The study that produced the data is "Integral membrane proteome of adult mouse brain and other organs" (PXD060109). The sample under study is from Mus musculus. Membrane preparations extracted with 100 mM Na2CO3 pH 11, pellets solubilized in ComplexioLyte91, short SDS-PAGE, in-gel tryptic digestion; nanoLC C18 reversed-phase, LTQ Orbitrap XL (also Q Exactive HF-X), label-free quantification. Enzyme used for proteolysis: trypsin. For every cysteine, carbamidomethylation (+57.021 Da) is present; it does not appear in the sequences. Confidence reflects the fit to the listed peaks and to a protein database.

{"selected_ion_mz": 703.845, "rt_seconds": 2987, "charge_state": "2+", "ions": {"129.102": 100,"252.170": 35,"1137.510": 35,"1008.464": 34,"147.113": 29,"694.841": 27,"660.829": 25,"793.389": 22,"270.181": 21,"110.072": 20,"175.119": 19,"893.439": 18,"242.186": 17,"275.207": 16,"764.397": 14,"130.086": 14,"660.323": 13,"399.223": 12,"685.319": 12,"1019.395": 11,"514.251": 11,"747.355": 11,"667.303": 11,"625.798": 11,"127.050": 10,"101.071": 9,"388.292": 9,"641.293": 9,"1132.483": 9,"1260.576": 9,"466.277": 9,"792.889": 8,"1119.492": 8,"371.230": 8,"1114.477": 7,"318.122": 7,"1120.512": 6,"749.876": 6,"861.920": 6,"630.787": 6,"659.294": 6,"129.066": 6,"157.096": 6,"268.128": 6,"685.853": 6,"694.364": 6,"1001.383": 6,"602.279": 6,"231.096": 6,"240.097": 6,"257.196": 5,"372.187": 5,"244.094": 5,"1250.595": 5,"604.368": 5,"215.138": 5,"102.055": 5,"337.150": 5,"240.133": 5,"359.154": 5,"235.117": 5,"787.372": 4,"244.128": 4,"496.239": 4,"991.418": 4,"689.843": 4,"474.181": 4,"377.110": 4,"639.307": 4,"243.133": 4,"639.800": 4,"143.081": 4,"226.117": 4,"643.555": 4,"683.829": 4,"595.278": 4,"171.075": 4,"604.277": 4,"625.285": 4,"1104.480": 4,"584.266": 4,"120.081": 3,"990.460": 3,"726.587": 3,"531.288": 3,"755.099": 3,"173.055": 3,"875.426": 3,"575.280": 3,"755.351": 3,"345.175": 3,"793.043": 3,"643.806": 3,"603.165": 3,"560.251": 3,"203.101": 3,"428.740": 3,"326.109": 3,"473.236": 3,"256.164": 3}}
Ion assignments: 102.055 -> imm. E, 129.102 -> a1+, 130.086 -> y1-NH3+, 147.113 -> y1+, 157.096 -> b1+, 215.138 -> int LE-CO, 242.186 -> a2+, 243.133 -> int LE, 252.170 -> b2-H2O+, 257.196 -> y2-H2O+, 270.181 -> b2+, 275.207 -> y2+, 371.230 -> a3+, 377.110 -> int ECS, 388.292 -> y3+, 399.223 -> b3+, 496.239 -> b4-H2O+, 514.251 -> b4+, 560.251 -> y9-H2O++, 604.368 -> y5+, 625.285 -> b5-H2O+, 625.798 -> y10++, 630.787 -> b10++, 694.841 -> precursor-H2O++, 764.397 -> y6+, 875.426 -> y7-H2O+, 893.439 -> y7+, 990.460 -> y8-H2O+, 1001.383 -> b8-H2O+, 1008.464 -> y8+, 1019.395 -> b8+, 1104.480 -> a9+, 1114.477 -> b9-H2O+, 1119.492 -> y9-H2O+, 1132.483 -> b9+, 1137.510 -> y9+, 1250.595 -> y10+, 1260.576 -> b10+
Best candidate: [Formyl]-KLEDECSELKK (0.85)
Mods: formylation on the N-terminus; Formula: C58H99N15O23S; Explained intensity: 57%; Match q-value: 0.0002; Order not fixed by the main ion series: S7-E8